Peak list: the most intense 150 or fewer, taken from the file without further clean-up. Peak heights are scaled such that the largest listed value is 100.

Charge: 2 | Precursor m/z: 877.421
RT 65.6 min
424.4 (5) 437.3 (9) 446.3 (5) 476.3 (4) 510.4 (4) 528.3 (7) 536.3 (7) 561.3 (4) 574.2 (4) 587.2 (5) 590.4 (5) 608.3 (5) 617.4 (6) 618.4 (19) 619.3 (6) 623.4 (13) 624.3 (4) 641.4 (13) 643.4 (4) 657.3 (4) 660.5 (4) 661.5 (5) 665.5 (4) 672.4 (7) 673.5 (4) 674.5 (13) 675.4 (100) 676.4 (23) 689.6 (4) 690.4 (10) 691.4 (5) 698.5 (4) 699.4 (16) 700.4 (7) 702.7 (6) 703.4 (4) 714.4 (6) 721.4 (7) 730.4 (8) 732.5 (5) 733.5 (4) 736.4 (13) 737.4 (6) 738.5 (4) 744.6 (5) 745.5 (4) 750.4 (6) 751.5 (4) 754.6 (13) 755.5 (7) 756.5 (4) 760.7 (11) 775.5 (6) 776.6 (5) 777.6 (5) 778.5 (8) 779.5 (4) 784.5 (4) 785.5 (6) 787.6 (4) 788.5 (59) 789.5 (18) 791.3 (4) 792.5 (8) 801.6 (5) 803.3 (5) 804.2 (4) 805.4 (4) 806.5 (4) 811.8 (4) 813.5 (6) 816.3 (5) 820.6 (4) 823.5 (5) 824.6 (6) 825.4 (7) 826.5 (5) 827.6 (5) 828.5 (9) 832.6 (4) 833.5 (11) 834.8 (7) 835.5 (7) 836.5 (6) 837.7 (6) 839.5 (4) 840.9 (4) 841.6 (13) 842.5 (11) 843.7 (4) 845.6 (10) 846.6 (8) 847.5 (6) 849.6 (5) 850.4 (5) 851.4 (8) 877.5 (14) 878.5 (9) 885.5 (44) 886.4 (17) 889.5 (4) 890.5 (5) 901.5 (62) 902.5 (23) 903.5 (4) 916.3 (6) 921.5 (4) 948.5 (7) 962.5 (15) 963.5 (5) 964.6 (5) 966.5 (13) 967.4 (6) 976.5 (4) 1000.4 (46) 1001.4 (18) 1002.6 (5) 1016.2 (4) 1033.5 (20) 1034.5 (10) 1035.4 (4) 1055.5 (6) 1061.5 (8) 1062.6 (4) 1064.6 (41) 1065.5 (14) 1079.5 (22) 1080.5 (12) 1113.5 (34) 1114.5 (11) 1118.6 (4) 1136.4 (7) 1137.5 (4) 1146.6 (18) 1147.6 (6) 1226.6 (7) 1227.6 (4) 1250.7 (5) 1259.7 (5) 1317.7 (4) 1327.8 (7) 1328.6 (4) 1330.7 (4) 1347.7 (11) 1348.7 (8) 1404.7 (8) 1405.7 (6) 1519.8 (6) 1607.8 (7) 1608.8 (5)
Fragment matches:
446.3 → y4
476.3 → a5
561.3 → y5
618.4 → y6
619.3 → y6 13C
672.4 → b6-H2O
674.5 → y12 2+
675.4 → y7
676.4 → y7 13C
690.4 → b6
691.4 → b6 13C
760.7 → y14 2+
788.5 → y8
789.5 → y8 13C
825.4 → a7
901.5 → y9
902.5 → y9 13C
948.5 → b8-H2O
966.5 → b8
967.4 → b8 13C
1061.5 → b9-H2O
1062.6 → b9-H2O 13C
1064.6 → y10
1065.5 → y10 13C
1079.5 → b9
1080.5 → b9 13C
1118.6 → b10-H2O
1250.7 → y11
1330.7 → y12-NH3
1347.7 → y12
1348.7 → y12 13C
1404.7 → y13
1519.8 → y14
1607.8 → b15
1608.8 → b15 13C
Peptide candidates:
- AYDGPWYLLGGDDALK: 0.99
Explained intensity: 39%; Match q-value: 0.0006; Species: Pseudomonas putida; Measured neutral mass: 1752.827 Da; Residues the ladder does not order: A1-Y2, D13-L15

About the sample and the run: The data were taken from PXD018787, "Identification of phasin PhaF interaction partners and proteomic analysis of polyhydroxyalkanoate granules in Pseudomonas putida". Derived from Pseudomonas putida KT2440. Sample conditions: strain: KT2440; material: PHA granules; medium: M63 nitrogen-limited minimal medium with 15 mM sodium octanoate; time: 24 hours; extract: sucrose gradient granule isolation. Cleavage enzyme: trypsin. Measured on LTQ Orbitrap Velos (CID). MS2 resolution: low (0.5 m/z tolerance).